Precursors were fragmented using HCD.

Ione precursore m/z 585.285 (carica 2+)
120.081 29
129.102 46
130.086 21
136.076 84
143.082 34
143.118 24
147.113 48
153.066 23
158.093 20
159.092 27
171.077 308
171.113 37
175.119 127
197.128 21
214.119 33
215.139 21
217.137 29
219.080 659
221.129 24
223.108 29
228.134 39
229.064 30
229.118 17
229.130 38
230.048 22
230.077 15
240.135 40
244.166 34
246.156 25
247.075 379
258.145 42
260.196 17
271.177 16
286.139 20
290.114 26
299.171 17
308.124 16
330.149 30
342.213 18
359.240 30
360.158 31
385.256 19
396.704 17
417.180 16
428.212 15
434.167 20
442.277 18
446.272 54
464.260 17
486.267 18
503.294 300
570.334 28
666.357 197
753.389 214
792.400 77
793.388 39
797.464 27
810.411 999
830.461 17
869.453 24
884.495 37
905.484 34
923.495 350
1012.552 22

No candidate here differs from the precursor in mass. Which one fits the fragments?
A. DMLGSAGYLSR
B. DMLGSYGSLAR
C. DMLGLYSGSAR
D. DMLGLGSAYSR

Choice B, DMLGSYGSLAR.

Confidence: 99%
Interpreted peaks: 810.411: y8, 219.080: a2, 247.075: b2, 923.495: y9, 503.294: y5, 753.389: y7, 666.357: y6, 175.119: y1, 136.076: Imm-Y, 792.400: y8-H2O, 446.272: y4, 258.145: LGS internal, 240.135: LGS-H2O internal, 793.388: y8-NH3, 229.130: y2-NH3, 171.113: LG internal, 905.484: y9-H2O, 360.158: b3, 359.240: y3, 229.064: b2-H2O, 290.114: GSY-H2O internal, 246.156: y2, 143.118: LG-CO internal, 158.093: y1-NH3, 486.267: y5-NH3, 342.213: y3-NH3, 396.704: y8-H2O^2+, 308.124: GSY internal, 417.180: b4